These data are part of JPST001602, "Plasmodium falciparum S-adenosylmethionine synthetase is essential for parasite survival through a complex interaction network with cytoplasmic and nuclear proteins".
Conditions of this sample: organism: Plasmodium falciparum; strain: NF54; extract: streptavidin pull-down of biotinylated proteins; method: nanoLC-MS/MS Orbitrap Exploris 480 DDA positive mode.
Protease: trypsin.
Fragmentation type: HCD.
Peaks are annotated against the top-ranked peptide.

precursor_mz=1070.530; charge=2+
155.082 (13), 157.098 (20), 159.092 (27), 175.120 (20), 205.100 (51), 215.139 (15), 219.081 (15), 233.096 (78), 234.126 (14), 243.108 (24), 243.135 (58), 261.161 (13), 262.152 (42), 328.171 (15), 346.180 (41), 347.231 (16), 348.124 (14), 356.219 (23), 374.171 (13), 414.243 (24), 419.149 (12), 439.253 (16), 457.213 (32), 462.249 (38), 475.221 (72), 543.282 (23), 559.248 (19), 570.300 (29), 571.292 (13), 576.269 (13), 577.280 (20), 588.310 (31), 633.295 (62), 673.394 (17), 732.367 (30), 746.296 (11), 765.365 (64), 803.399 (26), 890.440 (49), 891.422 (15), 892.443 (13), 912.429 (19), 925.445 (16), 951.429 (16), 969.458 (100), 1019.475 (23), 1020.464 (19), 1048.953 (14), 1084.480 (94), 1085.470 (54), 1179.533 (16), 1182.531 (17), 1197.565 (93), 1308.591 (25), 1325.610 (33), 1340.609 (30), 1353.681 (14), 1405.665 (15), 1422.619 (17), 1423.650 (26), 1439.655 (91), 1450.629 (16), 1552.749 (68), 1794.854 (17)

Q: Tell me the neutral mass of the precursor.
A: A neutral mass of 2139.045 Da follows from (m/z − 1.00728) × 2.

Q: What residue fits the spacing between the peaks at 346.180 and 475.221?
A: The distance between the peaks is 129.041, which fits the residue mass of glutamate (E), 129.043.

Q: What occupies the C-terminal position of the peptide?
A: That is lysine (K).

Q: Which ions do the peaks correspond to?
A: 347.231 -> y3+ +TVK, 462.249 -> y4+ +D, 577.280 -> y5+ +D, 765.365 -> y7+ +ST, 912.429 -> y8+ +F, 969.458 -> y9+ +G, 1084.480 -> y10+ +D, 1197.565 -> y11+ +L, 1325.610 -> y12+ +Q, 1439.655 -> y13+ +N, 1552.749 -> y14+ +L, 1794.854 -> y16+ +EL, 233.096 -> b2+ +TM, 346.180 -> b3+ +L, 475.221 -> b4+ +E, 588.310 -> b5+ +L, 951.429 -> y9-H2O+, 1179.533 -> y11-H2O+, 1308.591 -> y12-NH3+, 1422.619 -> y13-NH3+, 328.171 -> b3-H2O+, 457.213 -> b4-H2O+, 570.300 -> b5-H2O+, 205.100 -> a2+, 215.139 -> internal LE-CO, 243.108 -> internal NQ, 243.135 -> internal LE, 356.219 -> internal LEL, 374.171 -> internal MLE

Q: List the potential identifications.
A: TMLELLNQLDGFSTDDTVK
Probability: 0.99

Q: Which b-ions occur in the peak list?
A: b2, b3, b4 and b5.

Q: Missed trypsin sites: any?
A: Missed cleavages: none.

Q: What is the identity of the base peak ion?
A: What appears at m/z 969.458 is y9+, namely the last 9 residues (GFSTDDTVK), charge 1+.

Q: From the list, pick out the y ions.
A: y3, y4, y5, y7, y8, y9, y10, y11, y12, y13, y14 and y16.